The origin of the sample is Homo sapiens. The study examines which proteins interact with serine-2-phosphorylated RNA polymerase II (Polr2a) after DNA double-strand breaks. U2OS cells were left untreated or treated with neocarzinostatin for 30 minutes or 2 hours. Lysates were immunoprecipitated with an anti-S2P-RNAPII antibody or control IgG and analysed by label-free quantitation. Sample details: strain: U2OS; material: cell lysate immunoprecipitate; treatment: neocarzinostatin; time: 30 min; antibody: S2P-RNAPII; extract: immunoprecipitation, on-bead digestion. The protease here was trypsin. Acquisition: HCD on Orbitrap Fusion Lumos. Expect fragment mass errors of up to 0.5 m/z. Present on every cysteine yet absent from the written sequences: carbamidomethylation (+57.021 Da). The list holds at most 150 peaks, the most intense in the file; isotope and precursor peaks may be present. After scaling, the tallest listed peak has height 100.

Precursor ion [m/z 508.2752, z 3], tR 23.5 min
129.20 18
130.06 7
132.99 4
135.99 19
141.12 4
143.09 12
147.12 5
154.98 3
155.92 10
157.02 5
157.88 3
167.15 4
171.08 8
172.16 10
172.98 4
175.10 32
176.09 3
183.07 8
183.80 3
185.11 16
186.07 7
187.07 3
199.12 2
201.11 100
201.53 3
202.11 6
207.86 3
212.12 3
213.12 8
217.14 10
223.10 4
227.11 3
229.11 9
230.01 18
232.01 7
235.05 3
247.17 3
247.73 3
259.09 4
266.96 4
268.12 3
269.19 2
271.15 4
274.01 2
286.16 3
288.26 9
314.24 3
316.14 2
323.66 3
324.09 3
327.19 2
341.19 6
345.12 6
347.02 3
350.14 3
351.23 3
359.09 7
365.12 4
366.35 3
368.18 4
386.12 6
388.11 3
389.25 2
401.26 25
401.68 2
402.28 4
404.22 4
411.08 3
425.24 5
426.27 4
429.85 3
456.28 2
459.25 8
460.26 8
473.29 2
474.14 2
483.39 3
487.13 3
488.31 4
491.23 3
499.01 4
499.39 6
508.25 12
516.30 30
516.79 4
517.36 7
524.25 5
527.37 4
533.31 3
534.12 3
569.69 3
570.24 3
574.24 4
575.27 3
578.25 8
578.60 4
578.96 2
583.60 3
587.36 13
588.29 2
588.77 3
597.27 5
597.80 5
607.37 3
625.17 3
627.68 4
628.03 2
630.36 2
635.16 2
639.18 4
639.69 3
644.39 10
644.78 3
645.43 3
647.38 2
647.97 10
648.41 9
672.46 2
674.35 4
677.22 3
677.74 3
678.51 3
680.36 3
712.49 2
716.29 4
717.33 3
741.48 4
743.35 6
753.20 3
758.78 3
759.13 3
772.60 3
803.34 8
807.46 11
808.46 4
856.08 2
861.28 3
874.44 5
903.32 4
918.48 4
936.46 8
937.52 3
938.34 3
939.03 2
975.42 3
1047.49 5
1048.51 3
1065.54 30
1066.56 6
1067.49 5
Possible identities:
1. DITKEEYKDILR	likely, 65%
2. EVTKEEYKDILR	unlikely, 25%
The fragments do not clearly separate these candidates.
Observed mass: 1521.804 Da
Fragment assignments for the first candidate: imm. Y = 135.99, y1 = 175.10, a2 = 201.11, b2 = 229.11, b4 2+ = 230.01, y2 = 288.26, y3 = 401.26, y7-NH3 2+ or y7-H2O 2+ = 460.26, y4 = 516.30, b5 = 587.36, b5 13C = 588.29, y5 = 644.39, y10 2+ = 647.97, b6 = 716.29, y6 = 807.46, y6 13C = 808.46, y7 = 936.46, y7 13C = 937.52, y8 = 1065.54, y8 13C = 1066.56